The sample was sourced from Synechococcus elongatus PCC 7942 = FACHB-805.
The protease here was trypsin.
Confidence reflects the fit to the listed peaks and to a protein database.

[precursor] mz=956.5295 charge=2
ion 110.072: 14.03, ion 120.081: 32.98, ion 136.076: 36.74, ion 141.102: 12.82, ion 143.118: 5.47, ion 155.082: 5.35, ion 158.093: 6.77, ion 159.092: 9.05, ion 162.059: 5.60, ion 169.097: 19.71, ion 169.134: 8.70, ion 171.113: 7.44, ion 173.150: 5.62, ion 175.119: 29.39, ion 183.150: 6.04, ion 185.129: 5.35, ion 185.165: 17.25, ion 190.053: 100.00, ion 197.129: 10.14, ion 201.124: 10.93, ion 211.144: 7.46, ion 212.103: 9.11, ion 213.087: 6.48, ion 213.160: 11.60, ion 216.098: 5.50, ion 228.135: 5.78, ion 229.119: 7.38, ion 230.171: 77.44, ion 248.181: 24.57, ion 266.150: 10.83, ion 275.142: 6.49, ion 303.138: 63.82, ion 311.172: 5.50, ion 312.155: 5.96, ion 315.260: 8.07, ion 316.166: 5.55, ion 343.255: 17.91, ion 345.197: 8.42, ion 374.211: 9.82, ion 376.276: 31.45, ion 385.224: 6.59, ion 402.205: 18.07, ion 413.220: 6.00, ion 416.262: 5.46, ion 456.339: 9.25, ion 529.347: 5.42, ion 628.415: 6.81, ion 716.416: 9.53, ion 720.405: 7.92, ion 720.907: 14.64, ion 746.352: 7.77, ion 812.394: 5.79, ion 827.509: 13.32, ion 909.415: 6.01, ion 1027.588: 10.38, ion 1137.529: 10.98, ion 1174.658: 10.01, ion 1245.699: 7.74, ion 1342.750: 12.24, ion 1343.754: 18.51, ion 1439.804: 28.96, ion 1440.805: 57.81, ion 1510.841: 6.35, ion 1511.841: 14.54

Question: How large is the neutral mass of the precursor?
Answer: Result 1911.044 Da; calc: (m/z − 1.00728) × 2.

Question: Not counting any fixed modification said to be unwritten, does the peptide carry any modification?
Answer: Yes. To be listed: acetylation on the N-terminus and oxidation on M1.

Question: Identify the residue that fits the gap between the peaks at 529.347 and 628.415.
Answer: Peak-to-peak difference 99.068; matches valine (V), residue mass 99.068.

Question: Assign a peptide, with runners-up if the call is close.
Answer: {"[Acetyl]-M[Oxidation]LVAPPAFAEAQVLLQR": "99%"}

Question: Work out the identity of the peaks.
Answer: 120.081 = imm(F), 158.093 = y1-NH3, 162.059 = a1, 175.119 = y1, 190.053 = b1, 266.150 = internal APP, 275.142 = a2, 303.138 = b2, 316.166 = internal PAF, 374.211 = a3, 402.205 = b3, 413.220 = internal PPAF, 416.262 = y3, 529.347 = y4, 628.415 = y5, 720.405 = y13(2+), 827.509 = y7, 1027.588 = y9, 1174.658 = y10, 1245.699 = y11, 1342.750 = y12, 1343.754 = y12 isotope, 1439.804 = y13, 1510.841 = y14

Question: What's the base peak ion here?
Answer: Assignment for m/z 190.053: b1, i.e. the first residue (M), charge 1+.